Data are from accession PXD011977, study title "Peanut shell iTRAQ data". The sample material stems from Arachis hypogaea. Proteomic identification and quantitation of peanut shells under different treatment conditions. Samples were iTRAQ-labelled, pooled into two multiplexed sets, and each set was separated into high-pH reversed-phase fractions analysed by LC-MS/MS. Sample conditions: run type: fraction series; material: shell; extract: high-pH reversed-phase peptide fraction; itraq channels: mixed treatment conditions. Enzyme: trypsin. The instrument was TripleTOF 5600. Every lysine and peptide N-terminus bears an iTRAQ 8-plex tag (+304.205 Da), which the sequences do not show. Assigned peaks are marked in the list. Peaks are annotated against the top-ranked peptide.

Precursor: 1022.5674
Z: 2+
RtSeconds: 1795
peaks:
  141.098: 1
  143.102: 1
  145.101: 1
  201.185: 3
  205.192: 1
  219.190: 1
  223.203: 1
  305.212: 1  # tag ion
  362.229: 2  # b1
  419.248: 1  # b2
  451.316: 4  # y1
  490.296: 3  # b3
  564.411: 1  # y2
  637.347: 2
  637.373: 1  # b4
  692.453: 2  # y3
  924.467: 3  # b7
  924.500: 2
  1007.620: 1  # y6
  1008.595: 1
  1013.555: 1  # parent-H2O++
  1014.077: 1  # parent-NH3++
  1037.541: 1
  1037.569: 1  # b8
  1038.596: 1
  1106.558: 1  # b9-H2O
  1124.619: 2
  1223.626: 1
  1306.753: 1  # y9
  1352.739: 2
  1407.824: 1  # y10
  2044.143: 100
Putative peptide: GGAFTGEISVEQLK (confident)
Mods: only the fixed ones | Bonds covered: 10 of 13 | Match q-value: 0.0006 | Order taken from the database: G6-E7, S9-E11